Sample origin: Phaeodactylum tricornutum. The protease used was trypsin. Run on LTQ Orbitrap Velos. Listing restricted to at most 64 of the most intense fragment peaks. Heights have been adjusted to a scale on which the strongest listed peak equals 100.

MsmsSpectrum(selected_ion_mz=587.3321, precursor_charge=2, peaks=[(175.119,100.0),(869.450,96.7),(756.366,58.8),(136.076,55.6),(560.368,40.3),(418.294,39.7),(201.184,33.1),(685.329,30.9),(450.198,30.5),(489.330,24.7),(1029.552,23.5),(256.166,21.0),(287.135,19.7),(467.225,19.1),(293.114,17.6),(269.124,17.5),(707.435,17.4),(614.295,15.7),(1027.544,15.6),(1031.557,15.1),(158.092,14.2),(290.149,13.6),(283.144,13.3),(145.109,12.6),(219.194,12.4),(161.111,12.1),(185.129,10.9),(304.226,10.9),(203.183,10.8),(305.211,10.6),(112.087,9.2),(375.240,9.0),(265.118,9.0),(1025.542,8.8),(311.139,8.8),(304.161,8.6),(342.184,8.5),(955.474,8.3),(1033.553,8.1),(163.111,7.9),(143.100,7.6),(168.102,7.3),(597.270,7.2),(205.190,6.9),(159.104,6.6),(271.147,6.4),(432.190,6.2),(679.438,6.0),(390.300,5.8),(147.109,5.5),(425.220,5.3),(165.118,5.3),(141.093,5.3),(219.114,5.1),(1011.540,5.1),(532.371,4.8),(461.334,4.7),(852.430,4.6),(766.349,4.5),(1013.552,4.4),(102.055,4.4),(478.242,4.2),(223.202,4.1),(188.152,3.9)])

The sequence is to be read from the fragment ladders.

Precursor: m/z 587.3321; charge: 2+; neutral mass: 1172.650 Da.

y ladder, starting at 19.018 for water plus a proton, read from the C-terminus:
y1 175.119: +156.101 = R
y2 304.161: +129.042 = E
y3 467.225: +163.064 = Y
y4 614.295: +147.070 = F
y5 685.329: +71.034 = A
y6 756.366: +71.037 = A
Subtracting the last y ion from MH+: 417.29 = L/I with the terminal +304.21

b series (read from the N-terminus; start 1.007, a proton):
b1 418.294: +417.287 = L/I with the terminal +304.21
b2 489.330: +71.036 = A
b3 560.368: +71.038 = A
b4 707.435: +147.067 = F
Subtracting water and the last b ion from MH+: 448.21 = a gap, left open

Result: (+304.21)-LAAFYER, 1172.650 Da (calculated). The steps do not tell L from I, so the letters chosen there are not shown by the ladders.

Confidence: secure
Annotation:
m/z 175.119: y1
m/z 304.161: y2
m/z 467.225: y3
m/z 614.295: y4
m/z 685.329: y5
m/z 756.366: y6
m/z 418.294: b1
m/z 489.330: b2
m/z 560.368: b3
m/z 707.435: b4
m/z 158.092: y1-17
m/z 287.135: y2-17
m/z 450.198: y3-17
m/z 597.270: y4-17
m/z 390.300: a1
m/z 461.334: a2
m/z 532.371: a3
m/z 679.438: a4
m/z 219.114: internal-AF
m/z 265.118: internal-YE-28
m/z 283.144: internal-FY-28
m/z 290.149: internal-AAF
m/z 293.114: internal-YE
m/z 311.139: internal-FY
m/z 102.055: Imm-E
m/z 112.087: Imm-R-17
m/z 136.076: Imm-Y
m/z 305.211: intact tag